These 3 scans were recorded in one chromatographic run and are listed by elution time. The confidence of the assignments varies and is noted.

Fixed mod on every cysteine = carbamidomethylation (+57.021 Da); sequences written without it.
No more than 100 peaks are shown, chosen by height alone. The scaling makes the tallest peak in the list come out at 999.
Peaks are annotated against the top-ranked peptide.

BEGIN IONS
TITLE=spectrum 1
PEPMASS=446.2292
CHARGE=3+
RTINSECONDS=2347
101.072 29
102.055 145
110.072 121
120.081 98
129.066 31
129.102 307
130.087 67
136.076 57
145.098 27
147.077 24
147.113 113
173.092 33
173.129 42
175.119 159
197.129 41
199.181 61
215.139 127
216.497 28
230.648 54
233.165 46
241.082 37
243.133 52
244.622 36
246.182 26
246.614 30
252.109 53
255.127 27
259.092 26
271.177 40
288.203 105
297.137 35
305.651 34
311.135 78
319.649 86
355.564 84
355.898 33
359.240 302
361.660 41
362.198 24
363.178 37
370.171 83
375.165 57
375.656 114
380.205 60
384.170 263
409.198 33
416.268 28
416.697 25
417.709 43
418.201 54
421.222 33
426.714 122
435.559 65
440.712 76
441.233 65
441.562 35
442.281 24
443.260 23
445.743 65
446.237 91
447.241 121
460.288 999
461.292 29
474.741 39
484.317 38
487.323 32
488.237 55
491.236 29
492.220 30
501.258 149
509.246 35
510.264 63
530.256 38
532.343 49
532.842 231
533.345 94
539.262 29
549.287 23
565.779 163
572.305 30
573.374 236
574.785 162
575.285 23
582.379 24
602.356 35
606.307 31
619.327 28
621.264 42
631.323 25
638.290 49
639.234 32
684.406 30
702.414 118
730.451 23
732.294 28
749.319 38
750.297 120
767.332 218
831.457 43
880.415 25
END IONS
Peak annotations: y1 = 147.113 | b2 = 252.109 | b4 = 488.237 | b4++ = 244.622 | b7++ = 416.697 | y1-H2O = 129.102 | y1-NH3 = 130.087 | immonium H = 110.072
Candidate sequences:
  HNVHVMNISTGK (35%)
Measured neutral mass: 1335.666 Da

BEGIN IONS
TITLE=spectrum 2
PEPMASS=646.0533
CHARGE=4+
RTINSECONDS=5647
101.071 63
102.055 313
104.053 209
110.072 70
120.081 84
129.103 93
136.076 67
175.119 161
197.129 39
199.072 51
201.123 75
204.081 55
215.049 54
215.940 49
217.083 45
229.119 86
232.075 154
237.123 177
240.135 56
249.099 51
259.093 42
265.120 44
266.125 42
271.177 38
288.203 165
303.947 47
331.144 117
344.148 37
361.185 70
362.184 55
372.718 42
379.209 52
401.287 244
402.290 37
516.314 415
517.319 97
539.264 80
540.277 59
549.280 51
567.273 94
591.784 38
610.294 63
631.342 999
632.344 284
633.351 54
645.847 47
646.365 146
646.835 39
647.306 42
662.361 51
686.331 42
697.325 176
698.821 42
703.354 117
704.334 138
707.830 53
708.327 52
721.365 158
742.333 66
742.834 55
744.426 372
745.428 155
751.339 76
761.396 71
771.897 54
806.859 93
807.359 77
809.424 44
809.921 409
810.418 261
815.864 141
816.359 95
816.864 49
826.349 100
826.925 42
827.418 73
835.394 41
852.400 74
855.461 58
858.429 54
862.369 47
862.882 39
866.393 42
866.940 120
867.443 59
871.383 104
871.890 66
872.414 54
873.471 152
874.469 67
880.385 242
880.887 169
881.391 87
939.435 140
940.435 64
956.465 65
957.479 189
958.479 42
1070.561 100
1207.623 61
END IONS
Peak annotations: none made
Candidate sequences: unknown
Measured neutral mass: 2580.184 Da
Some peaks fit a peptide that may have been co-isolated: QHILNDMNPSNLHLFISAYNSR, charge 4, m/z 646.82; its peaks: y1 = 175.119 | b2 = 266.125 | b3 = 379.209 | y5 = 610.294 | y6 = 697.325 | b6 = 721.365 | b7 = 852.400 | y8 = 957.479 | y9 = 1070.561 | y10 = 1207.623

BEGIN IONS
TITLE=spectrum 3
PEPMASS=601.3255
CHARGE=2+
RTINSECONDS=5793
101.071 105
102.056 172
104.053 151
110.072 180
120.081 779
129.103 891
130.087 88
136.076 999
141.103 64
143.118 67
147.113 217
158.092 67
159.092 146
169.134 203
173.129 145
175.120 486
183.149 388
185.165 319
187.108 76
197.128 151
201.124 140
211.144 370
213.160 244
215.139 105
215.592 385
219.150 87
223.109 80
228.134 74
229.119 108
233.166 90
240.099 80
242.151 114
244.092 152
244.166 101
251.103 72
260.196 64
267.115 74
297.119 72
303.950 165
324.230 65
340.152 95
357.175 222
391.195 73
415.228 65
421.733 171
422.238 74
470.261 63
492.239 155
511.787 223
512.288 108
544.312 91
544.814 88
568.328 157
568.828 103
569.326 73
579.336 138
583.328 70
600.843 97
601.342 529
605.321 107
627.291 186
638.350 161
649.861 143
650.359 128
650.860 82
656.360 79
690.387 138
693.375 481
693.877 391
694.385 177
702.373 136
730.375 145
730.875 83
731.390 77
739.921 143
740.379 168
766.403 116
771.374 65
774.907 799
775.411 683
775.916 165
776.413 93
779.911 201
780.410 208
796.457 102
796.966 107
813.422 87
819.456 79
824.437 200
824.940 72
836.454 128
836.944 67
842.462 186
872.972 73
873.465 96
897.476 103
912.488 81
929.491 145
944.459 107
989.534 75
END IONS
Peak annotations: none made
Candidate sequences: no reliable match
Measured neutral mass: 1200.636 Da

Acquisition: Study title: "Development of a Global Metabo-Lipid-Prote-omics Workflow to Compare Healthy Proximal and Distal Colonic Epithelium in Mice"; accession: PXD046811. The biological source of the sample is Mus musculus. Sample details: genotype: wild type; health: healthy. The proteins had been digested by trypsin. The peptide ions were fragmented by HCD; the mass spectrometer was Q Exactive HF-X.